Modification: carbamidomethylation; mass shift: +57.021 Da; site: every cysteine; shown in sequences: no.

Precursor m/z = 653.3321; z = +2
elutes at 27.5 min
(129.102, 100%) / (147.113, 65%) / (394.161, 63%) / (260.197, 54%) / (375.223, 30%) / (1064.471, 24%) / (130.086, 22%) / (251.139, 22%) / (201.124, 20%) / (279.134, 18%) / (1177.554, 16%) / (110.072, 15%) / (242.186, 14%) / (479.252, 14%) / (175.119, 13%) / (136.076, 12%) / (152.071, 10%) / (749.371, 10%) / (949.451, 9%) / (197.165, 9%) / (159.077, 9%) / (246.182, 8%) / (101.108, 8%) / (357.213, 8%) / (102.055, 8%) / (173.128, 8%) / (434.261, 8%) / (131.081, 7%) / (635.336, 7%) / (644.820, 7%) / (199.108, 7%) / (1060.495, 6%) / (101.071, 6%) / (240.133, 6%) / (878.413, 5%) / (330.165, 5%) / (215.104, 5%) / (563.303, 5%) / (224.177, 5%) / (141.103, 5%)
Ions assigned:
- a1, 101.108
- imm(E), 102.055
- y1-18, 129.102
- y1-17, 130.086
- y1, 147.113
- b2-18, 224.177
- b2, 242.186
- y2, 246.182
- b3, 357.213
- y4, 434.261
- y5, 563.303
- precursor-17^2+, 644.820
- y7, 749.371
- y8, 878.413
- y9, 949.451
- b10, 1060.495
- y10, 1064.471
- y11, 1177.554
Sequence: KLDAEGEETSVK
Confidence in the match: near certain, 99%
Modified residues: none
Intensity explained: 49%
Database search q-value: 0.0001
Stretches of unproven order: G6-E7, T9-S10

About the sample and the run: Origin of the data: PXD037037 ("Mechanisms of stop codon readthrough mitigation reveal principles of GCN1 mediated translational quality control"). Organisms in this study: Caenorhabditis elegans and Homo sapiens. Digestion was done with trypsin. Precursors were fragmented using HCD; instrument: Q Exactive HF.